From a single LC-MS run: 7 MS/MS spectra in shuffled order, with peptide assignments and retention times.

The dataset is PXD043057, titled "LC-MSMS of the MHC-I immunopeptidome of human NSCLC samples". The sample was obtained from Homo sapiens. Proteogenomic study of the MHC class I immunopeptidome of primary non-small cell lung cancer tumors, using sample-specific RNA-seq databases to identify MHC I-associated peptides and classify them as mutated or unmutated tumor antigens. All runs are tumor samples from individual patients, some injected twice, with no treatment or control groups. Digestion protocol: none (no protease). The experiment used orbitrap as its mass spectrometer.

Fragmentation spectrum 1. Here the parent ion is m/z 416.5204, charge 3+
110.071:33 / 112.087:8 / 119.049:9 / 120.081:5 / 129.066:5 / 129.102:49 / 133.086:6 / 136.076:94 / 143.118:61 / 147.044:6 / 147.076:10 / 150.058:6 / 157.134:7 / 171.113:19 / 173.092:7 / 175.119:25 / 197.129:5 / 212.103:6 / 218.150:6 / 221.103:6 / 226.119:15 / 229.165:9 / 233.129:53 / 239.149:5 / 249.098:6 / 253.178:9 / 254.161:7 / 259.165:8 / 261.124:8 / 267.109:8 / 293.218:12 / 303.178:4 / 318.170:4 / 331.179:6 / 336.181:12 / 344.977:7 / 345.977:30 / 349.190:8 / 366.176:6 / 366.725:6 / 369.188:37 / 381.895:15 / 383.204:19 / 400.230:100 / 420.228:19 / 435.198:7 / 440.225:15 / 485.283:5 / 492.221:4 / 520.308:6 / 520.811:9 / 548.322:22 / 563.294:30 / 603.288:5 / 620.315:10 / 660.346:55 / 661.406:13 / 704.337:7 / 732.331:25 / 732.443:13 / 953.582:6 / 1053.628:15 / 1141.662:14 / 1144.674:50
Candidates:
1. RPDAYEHTQM: high, 99%
Peak identities: 150.058 -> y1 | 254.161 -> b2 | 369.188 -> b3 | 440.225 -> b4 | 603.288 -> b5 | 732.331 -> b6 | 435.198 -> b7^2 | 212.103 -> b4-NH3^2 | 704.337 -> a6 | 110.071 -> imm(H) | 112.087 -> imm(R-NH3) | 136.076 -> imm(Y)
RT: 22.2 min

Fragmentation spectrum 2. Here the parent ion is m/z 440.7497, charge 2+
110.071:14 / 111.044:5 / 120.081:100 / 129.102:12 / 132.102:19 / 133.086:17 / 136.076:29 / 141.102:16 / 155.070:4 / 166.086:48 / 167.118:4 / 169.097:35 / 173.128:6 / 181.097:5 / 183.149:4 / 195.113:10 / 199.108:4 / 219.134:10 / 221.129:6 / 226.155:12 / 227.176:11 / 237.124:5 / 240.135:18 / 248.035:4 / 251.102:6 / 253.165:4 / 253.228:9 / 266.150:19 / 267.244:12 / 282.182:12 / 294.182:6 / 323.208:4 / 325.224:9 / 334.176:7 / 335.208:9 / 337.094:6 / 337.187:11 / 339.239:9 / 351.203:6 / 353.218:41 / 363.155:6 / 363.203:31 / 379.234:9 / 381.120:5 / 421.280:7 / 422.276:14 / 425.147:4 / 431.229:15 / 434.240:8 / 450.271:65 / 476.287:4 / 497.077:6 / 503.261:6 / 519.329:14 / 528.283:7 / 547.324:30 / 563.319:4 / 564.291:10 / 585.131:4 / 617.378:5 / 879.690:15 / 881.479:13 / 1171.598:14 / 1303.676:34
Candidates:
1. APALPPPAF: high, 99%
Peak identities: 166.086 -> y1 | 237.124 -> y2 | 334.176 -> y3 | 431.229 -> y4 | 528.283 -> y5 | 169.097 -> b2 | 240.135 -> b3 | 353.218 -> b4 | 450.271 -> b5 | 547.324 -> b6 | 335.208 -> b4-H2O | 141.102 -> a2 | 325.224 -> a4 | 422.276 -> a5 | 519.329 -> a6 | 167.118 -> internal PP-CO | 195.113 -> internal PP | 266.150 -> internal PPA | 282.182 -> internal PAL | 363.203 -> internal PPPA | 379.234 -> internal PALP | 476.287 -> internal PALPP | 120.081 -> imm(F)
RT: 56.7 min

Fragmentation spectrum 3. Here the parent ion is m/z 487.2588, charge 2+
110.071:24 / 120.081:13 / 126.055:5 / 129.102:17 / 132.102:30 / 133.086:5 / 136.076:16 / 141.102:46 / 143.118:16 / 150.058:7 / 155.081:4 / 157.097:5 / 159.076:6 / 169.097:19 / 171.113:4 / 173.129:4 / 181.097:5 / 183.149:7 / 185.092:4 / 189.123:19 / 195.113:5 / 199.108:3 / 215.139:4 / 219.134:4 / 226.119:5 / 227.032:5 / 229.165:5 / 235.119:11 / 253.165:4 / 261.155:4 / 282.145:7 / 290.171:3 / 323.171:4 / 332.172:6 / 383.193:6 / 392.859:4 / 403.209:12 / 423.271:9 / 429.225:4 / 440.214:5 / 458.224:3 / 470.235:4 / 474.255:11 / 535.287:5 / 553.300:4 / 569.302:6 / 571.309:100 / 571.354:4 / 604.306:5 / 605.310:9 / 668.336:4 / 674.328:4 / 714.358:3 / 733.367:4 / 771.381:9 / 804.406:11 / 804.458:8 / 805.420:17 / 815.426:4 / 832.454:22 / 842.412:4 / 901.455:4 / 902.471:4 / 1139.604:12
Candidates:
1. APPHPPSTGL: high, 99%
Peak identities: 132.102 -> y1 | 189.123 -> y2 | 290.171 -> y3 | 474.255 -> y5 | 571.309 -> y6 | 805.420 -> y8 | 902.471 -> y9 | 169.097 -> b2 | 403.209 -> b4 | 842.412 -> b9 | 171.113 -> y2-H2O | 553.300 -> y6-H2O | 141.102 -> a2 | 157.097 -> internal PS-CO | 159.076 -> internal TG | 185.092 -> internal PS | 195.113 -> internal PP | 235.119 -> internal PH | 282.145 -> internal PPS | 332.172 -> internal PPH | 383.193 -> internal PPST | 429.225 -> internal PPHP | 440.214 -> internal PPSTG | 110.071 -> imm(H)
RT: 32.1 min

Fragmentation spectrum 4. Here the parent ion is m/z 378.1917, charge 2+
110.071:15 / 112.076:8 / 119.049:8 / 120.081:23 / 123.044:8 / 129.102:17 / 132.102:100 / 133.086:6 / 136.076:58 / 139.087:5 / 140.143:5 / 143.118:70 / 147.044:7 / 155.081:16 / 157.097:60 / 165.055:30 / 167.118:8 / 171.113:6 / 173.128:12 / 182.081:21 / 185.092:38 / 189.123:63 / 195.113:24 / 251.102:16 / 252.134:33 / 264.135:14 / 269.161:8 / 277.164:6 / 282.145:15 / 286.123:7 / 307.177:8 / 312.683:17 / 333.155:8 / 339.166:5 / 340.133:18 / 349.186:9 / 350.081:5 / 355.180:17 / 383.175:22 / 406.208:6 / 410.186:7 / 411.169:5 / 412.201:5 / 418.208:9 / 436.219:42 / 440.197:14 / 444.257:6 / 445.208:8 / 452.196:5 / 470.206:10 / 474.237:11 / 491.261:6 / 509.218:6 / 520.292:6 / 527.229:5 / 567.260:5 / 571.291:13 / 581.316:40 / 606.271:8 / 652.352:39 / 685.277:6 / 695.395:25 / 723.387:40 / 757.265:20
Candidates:
1. SPPPGMGL: fairly high, 95%
Peak identities: 132.102 -> y1 | 189.123 -> y2 | 474.237 -> y5 | 571.291 -> y6 | 185.092 -> b2 | 282.145 -> b3 | 436.219 -> b5 | 567.260 -> b6 | 171.113 -> y2-H2O | 264.135 -> b3-H2O | 418.208 -> b5-H2O | 606.271 -> b7-H2O | 157.097 -> a2 | 252.134 -> internal PPG | 286.123 -> internal PGM | 349.186 -> internal PPPG | 383.175 -> internal PPGM | 440.197 -> internal PPGMG
RT: 42.9 min

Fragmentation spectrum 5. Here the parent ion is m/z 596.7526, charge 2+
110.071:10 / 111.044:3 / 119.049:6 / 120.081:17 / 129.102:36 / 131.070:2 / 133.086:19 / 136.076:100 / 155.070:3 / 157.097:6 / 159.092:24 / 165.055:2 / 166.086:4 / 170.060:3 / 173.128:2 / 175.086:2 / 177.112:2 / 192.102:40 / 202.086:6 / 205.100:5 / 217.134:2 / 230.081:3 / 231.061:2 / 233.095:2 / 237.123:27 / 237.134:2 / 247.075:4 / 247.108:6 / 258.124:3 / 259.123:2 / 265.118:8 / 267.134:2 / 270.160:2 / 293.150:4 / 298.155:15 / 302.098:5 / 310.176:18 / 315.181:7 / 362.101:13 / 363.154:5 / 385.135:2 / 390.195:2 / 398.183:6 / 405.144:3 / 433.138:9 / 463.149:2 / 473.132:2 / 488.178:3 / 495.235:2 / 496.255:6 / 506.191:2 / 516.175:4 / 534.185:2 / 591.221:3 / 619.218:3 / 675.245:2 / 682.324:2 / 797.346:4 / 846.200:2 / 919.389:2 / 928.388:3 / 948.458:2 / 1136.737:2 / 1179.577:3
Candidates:
1. YTMDDAWKY: high, 99%
Peak identities: 310.176 -> y2 | 496.255 -> y3 | 682.324 -> y5 | 797.346 -> y6 | 928.388 -> y7 | 265.118 -> b2 | 293.150 -> y2-NH3 | 247.108 -> b2-H2O | 237.123 -> a2 | 205.100 -> internal TM-CO | 231.061 -> internal DD | 233.095 -> internal TM | 247.075 -> internal MD | 258.124 -> internal AW | 302.098 -> internal DDA | 315.181 -> internal WK | 362.101 -> internal MDD | 433.138 -> internal MDDA | 463.149 -> internal TMDD | 488.178 -> internal DDAW | 136.076 -> imm(Y) | 159.092 -> imm(W)
RT: 53.2 min

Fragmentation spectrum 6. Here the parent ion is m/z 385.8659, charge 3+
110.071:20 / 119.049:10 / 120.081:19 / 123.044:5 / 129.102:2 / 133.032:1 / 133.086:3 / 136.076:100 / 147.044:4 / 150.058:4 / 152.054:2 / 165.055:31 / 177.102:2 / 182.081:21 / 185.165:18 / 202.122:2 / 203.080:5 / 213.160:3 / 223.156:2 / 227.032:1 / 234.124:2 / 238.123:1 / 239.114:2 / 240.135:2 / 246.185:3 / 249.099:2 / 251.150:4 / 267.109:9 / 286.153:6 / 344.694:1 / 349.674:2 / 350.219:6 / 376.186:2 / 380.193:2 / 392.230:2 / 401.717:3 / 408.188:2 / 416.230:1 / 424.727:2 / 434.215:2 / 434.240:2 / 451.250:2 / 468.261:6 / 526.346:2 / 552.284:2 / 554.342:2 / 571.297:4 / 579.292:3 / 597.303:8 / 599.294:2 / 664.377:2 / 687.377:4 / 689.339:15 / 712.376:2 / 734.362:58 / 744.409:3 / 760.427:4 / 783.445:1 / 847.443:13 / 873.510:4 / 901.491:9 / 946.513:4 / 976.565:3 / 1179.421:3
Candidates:
1. VIHEKGFYY: fairly high, 95%
Peak identities: 182.081 -> y1 | 213.160 -> b2 | 350.219 -> b3 | 240.135 -> b4^2 | 664.377 -> b6 | 185.165 -> a2 | 380.193 -> prec-NH3^3 | 223.156 -> internal IH-CO | 239.114 -> internal HE-CO | 249.099 -> internal HE-H2O | 251.150 -> internal IH | 267.109 -> internal HE | 110.071 -> imm(H) | 120.081 -> imm(F) | 136.076 -> imm(Y)
RT: 40.4 min

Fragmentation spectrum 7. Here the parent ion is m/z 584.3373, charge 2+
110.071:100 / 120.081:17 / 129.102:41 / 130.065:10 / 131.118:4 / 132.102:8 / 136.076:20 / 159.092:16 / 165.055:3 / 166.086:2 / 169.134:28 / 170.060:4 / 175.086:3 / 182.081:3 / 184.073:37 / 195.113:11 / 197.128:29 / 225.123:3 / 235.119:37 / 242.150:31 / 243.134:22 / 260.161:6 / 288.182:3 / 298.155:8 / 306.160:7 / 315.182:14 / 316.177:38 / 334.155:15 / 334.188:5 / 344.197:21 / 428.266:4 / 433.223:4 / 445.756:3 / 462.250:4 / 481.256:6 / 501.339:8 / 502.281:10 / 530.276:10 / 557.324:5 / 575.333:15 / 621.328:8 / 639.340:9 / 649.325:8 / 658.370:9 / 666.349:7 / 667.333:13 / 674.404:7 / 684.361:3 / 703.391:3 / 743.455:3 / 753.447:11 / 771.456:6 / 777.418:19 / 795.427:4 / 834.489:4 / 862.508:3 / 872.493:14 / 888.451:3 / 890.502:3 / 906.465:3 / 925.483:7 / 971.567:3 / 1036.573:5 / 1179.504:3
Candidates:
1. HPVFWKIQL: high, 99%
Peak identities: 132.102 -> y1 | 260.161 -> y2 | 501.339 -> y4 | 834.489 -> y6 | 235.119 -> b2 | 334.188 -> b3 | 481.256 -> b4 | 667.333 -> b5 | 795.427 -> b6 | 1036.573 -> b8 | 242.150 -> y2-H2O | 243.134 -> y2-NH3 | 316.177 -> b3-H2O | 649.325 -> b5-H2O | 777.418 -> b6-H2O | 890.502 -> b7-H2O | 445.756 -> b7-H2O^2 | 639.340 -> a5 | 575.333 -> prec-H2O^2 | 169.134 -> internal PV-CO | 197.128 -> internal PV | 306.160 -> internal FW-CO | 315.182 -> internal WK | 334.155 -> internal FW | 344.197 -> internal PVF | 428.266 -> internal WKI | 433.223 -> internal VFW | 462.250 -> internal FWK | 530.276 -> internal PVFW | 658.370 -> internal PVFWK | 771.456 -> internal PVFWKI | 110.071 -> imm(H) | 120.081 -> imm(F) | 159.092 -> imm(W)
RT: 70.1 min